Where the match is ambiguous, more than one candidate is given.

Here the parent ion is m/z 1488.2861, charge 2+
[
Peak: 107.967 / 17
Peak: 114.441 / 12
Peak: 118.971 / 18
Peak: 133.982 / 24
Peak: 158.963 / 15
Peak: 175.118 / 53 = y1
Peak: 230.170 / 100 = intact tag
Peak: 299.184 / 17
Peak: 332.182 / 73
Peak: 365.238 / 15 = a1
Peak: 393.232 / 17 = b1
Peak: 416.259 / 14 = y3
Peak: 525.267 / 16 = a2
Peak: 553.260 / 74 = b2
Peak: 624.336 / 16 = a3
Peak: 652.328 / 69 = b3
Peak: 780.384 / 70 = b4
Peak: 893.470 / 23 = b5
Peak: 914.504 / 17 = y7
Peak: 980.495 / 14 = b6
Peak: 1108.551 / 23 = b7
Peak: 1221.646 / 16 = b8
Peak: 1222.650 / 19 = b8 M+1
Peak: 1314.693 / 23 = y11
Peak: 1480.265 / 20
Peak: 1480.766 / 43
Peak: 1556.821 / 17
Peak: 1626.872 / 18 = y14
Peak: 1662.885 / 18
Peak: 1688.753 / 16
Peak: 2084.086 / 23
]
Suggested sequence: [TMT6plex]-YC[Carbamidomethyl]VQLSQIQAQISALEEQLQQIR - very high, 99%
Modifications: a TMT 6/10/11-plex tag on the N-terminus and carbamidomethylation on C2
Elemental formula: C126[13C]4H216N35[15N]O41S
Precursor error: -5.8 ppm
Intensity explained: 66%
Bonds covered: 13 of 22
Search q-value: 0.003
Taxon: Homo sapiens
Precursor neutral mass: 2974.558 Da

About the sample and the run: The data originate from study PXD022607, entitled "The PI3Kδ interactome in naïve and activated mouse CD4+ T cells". Derived from Mus musculus. Sample conditions: material: CD4+ T cell blasts; extract: streptavidin affinity purification; mixed: p110δ-AviTag vs control pull-down, unstimulated vs TCR-stimulated. Digestion protease: trypsin. Instrument and fragmentation method: Q Exactive Plus, HCD.